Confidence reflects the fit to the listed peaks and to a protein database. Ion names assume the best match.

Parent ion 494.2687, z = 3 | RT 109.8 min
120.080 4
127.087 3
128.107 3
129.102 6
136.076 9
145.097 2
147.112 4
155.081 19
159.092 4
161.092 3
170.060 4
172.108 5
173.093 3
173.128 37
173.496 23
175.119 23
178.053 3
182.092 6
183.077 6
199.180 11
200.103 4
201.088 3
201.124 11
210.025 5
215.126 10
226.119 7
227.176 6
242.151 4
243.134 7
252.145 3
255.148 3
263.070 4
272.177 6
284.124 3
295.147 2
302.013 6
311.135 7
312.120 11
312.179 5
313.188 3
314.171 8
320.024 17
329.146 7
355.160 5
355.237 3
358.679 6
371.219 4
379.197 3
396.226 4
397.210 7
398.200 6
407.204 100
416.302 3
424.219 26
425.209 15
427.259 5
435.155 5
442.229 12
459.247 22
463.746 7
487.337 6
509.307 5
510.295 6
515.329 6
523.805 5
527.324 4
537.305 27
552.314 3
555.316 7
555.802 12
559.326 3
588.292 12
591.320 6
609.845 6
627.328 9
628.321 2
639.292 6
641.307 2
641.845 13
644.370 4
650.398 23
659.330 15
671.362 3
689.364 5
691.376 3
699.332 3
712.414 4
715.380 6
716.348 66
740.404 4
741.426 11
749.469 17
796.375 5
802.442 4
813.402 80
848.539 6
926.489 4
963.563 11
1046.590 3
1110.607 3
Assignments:
175.12 y1 +R
312.18 y2 +H
459.25 y3 +F
588.29 y4 +E
659.33 y5 +A
716.35 y6 +G
358.68 y6^2+
813.40 y7 +P
407.20 y7^2+
926.49 y8 +L
463.75 y8^2+
200.10 b2 +QA
329.15 b3 +E
442.23 b4 +L
555.32 b5 +L
796.38 y7-NH3
398.20 y7-H2O^2+
182.09 b2-H2O
183.08 b2-NH3
311.14 b3-H2O
312.12 b3-NH3
424.22 b4-H2O
425.21 b4-NH3
537.31 b5-H2O
172.11 a2
127.09 int(PG-CO)
155.08 int(PG)
173.09 int(AE-CO)
199.18 int(LL-CO)
201.09 int(AE)
226.12 int(PGA)
227.18 int(LL)
243.13 int(EL)
314.17 int(AEL)
355.16 int(PGAE)
427.26 int(AELL)
639.29 int(PGAEFH)
120.08 imm. F
Plausible peptides:
1) QAELLLPGAEFHR, probability 99%
Modified residues: none | Formula: C67H105N19O19 | Precursor mass error: +0.6 ppm | Matched intensity: 59% | Bonds covered: 11 of 12 | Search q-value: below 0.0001 | Protein match: Tripeptidyl-peptidase 1 (Tpp1, O89023) | Residues: 128-140 | Taxon: Mus musculus | Observed mass: 1479.784 Da | Residues whose order the peaks leave open: Q1-A2

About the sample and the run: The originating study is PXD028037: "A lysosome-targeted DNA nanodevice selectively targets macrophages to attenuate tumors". The analysed material came from Mus musculus. Proteins were cut into peptides with trypsin. Fragment spectra were generated by HCD and measured on Orbitrap Fusion Lumos.